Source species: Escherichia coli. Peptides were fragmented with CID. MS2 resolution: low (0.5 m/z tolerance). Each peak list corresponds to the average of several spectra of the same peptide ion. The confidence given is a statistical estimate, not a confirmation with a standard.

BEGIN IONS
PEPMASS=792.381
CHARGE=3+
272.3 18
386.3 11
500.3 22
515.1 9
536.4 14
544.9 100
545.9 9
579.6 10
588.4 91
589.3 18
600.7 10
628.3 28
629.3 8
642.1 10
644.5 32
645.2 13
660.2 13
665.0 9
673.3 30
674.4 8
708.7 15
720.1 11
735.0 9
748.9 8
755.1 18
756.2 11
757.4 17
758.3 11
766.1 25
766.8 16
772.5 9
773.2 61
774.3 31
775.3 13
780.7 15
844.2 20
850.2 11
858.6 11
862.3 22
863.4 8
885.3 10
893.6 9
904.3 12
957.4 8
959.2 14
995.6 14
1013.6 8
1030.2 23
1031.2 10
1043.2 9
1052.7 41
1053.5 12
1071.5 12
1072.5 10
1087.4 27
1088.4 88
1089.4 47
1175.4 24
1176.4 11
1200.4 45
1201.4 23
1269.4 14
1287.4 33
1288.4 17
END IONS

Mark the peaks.
* 500.3 = y4
* 628.3 = y5 +Q
* 862.3 = y7 +AY
* 1088.4 = y9 +PE
* 1175.4 = y10 +S
* 588.4 = y10++
* 645.2 = y11++ +L
* 673.3 = y12++ +G
* 708.7 = y13++ +A
* 766.1 = y14++ +D
* 858.6 = y16++ +IA
* 660.2 = b6
* 959.2 = b9 +IAD
* 1030.2 = b10 +A
* 1087.4 = b11 +G
* 1200.4 = b12 +L
* 600.7 = b12++
* 1287.4 = b13 +S
* 995.6 = b19++
* 1052.7 = b20++ +N
* 1013.6 = y19-H2O++
* 642.1 = b6-H2O
* 757.4 = b15++ or y14-H2O++
* 773.2 = b7 or y6-H2O
* 844.2 = b8 or y7-H2O
* 629.3 = y5 isotope
* 863.4 = y7 isotope
* 1031.2 = b10 isotope
* 1089.4 = y9 isotope
* 1176.4 = y10 isotope
* 1201.4 = b12 isotope

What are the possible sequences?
{"LSMEQAIADAGLSPEAYQNNPR": "99%"}